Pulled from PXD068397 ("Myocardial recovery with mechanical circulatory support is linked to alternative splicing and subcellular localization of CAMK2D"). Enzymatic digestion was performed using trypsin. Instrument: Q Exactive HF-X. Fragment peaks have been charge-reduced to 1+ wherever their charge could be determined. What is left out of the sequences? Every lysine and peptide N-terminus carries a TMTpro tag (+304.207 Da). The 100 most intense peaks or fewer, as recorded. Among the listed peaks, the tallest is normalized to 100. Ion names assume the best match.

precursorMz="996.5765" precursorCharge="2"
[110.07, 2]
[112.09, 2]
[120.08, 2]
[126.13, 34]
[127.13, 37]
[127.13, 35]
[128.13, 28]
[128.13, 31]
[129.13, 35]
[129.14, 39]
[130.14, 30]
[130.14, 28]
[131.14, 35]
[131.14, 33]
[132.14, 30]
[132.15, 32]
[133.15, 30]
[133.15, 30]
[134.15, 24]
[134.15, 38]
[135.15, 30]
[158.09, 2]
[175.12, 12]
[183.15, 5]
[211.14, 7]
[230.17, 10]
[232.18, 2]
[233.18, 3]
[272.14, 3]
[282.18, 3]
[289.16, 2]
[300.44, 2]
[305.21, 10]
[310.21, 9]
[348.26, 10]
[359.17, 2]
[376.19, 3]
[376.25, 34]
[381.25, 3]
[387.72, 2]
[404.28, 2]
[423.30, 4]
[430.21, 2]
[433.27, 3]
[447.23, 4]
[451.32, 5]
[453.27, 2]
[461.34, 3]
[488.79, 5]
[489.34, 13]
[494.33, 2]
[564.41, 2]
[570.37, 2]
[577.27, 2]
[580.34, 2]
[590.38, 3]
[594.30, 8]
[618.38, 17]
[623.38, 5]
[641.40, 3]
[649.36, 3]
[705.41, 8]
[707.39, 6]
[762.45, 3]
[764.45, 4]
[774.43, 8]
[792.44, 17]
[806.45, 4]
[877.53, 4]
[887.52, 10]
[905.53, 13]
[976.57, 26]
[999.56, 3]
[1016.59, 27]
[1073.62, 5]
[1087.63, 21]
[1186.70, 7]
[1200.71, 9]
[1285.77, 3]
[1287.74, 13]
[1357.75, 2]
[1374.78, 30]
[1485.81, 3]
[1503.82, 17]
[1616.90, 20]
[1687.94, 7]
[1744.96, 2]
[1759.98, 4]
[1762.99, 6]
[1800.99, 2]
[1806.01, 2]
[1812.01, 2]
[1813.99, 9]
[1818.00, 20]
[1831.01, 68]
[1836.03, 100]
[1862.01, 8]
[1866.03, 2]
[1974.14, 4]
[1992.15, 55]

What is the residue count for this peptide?
A total of 16 residues.

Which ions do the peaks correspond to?
1992.15,precursor
129.14,reporter ion
134.15,reporter ion
127.13,reporter ion
127.13,reporter ion
129.13,reporter ion
131.14,reporter ion
376.25,b1
126.13,reporter ion
131.14,reporter ion
132.15,reporter ion
128.13,reporter ion
1374.78,y13
133.15,reporter ion
130.14,reporter ion
132.14,reporter ion
133.15,reporter ion
135.15,reporter ion
130.14,reporter ion
128.13,reporter ion
1016.59,y9
976.57,b7
134.15,reporter ion
1087.63,y10
1616.90,y15
792.44,b5
618.38,b3
1503.82,y14
489.34,b2
1287.74,y12
905.53,b6
175.12,y1
887.52,b6-H2O
305.21,whole tag
348.26,a1
310.21,int(PIV)
1200.71,y11
594.30,y5
705.41,b4
774.43,b5-H2O
211.14,int(PI)
1186.70,b9
707.39,y6
1073.62,b8
183.15,int(PI-CO)
806.45,y7
447.23,y4
423.30,int(PIVI)
877.53,a6
764.45,a5
1285.77,b10
590.38,a3
272.14,y2-NH3
999.56,y9-NH3
1485.81,y14-H2O
461.34,a2
376.19,y3
641.40,int(PIVIFA)
381.25,int(APIV)
282.18,int(IAP)
570.37,int(PIVIF)
577.27,y5-NH3
359.17,y3-NH3
158.09,y1-NH3
1800.99,b15-NH3
289.16,y2
430.21,y4-NH3
112.09,imm R-NH3
120.08,imm F
1357.75,y13-NH3

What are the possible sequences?
ALESSIAPIVIFASNR, firm, 99%

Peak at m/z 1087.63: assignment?
m/z 1087.63 is identified as y10, representing the last 10 residues (APIVIFASNR), charge 1+.

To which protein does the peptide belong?
RuvB-like 1 (RUVBL1, Q9Y265), residues 318 to 333.